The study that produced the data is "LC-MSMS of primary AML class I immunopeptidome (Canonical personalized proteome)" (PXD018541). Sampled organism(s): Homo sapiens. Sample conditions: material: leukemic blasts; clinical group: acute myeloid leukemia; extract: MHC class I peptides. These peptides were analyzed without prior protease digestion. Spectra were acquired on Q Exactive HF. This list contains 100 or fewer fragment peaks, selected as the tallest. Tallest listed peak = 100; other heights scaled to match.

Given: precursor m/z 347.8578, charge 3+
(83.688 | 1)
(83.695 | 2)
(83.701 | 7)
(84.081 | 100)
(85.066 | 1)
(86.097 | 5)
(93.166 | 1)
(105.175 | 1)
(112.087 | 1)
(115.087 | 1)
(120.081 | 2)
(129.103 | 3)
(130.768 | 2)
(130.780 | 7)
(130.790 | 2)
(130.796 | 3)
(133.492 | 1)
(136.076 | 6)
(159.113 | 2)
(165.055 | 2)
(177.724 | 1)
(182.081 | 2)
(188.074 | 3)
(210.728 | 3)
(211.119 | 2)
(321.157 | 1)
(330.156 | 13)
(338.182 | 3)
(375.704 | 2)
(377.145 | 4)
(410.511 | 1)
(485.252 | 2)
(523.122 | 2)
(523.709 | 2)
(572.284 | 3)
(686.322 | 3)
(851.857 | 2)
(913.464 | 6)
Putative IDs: {"KARNSFRY": 0.90}
Modified residues: none
Formula: C46H72N16O12
Precursor mass error: +0.0 ppm
Explained intensity: 62%
Bond coverage: 6 of 7
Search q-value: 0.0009
Protein: Large ribosomal subunit protein eL28 (RPL28, P46779)
Organism: Homo sapiens
Measured neutral mass: 1040.552 Da
Order taken from the database: A2-R3
Ions assigned: immonium K-NH3 84.081, immonium R-NH3 112.087, immonium F 120.081, immonium Y 136.076, y1 182.081, y2-NH3 321.157, y2 338.182, y3 485.252, y4 572.284, y5 686.322, y7 913.464